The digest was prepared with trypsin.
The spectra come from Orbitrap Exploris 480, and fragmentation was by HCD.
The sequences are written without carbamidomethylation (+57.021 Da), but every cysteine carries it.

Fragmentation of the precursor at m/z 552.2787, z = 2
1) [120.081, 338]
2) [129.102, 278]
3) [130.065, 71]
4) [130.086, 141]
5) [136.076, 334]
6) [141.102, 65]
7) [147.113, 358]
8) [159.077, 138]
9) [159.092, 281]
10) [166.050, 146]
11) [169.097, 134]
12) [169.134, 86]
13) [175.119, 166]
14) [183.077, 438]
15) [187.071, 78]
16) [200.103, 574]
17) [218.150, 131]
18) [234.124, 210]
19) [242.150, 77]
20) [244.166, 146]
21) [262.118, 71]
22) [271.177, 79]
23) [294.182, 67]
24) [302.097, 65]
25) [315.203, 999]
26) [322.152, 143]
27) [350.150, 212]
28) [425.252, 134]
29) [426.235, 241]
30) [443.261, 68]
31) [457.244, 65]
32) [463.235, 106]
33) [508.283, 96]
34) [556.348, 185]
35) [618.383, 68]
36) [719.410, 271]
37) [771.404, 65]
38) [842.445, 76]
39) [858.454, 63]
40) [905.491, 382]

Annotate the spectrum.
y1 +K = 147.11, y2 +F = 294.18, y3 +Y = 457.24, y7 = 771.40, y8 +A = 842.45, b2 +NF = 262.12, y1-H2O = 129.10, y1-NH3 = 130.09, a2 = 234.12, F immonium = 120.08, Y immonium = 136.08

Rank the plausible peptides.
1. NFAASGVYFK (0.99)
Further peaks fit a co-eluting peptide: AQWYLQPAK (2+, m/z 552.80): b2 = 200.10, y2 = 218.15, y3 = 315.20, y4 = 443.26, y5 = 556.35, y6 = 719.41, y7 = 905.49